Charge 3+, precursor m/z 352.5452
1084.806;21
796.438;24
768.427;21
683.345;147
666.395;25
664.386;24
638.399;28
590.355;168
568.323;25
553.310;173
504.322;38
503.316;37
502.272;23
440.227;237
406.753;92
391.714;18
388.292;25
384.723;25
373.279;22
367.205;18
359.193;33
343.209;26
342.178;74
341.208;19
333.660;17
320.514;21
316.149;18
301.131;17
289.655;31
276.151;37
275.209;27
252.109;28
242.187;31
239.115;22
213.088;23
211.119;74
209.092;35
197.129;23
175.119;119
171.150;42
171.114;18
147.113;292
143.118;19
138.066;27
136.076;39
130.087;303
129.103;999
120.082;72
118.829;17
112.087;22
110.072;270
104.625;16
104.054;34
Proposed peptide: DKARPDLIK
Match confidence: fairly confident
Competing matches: none in contention
PTMs: none; Theoretical neutral mass: 1054.6135 Da; Precursor error: +0.3 ppm; Bonds covered: 5 of 8; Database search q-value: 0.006; Species: Neurospora crassa; Neutral mass: 1054.614 Da; Residues whose order the peaks leave open: D1-K2, A3-P5
Ion assignments: 129.103 y1-H2O; 130.087 y1-NH3; 147.113 y1; 440.227 internal ARPD; 683.345 b6; 406.753 y7^2+; 342.178 b6^2+; 276.151 b5-NH3^2+; 242.187 y2-H2O; 568.323 b5; 796.438 b7; 373.279 y3; 112.087 Imm-R-NH3; 333.660 b6-NH3^2+

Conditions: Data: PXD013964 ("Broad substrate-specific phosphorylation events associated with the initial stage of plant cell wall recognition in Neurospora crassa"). Material from Neurospora crassa was analysed. Recorded for this sample: strain: FGSC 2489; genotype: wild type; medium: Vogel's salts, pre-grown on 2% sucrose; treatment: cellobiose; dose: 0.5%; time: 2 minute. Protease for the digest: trypsin. Mass spectrometer used: Q Exactive.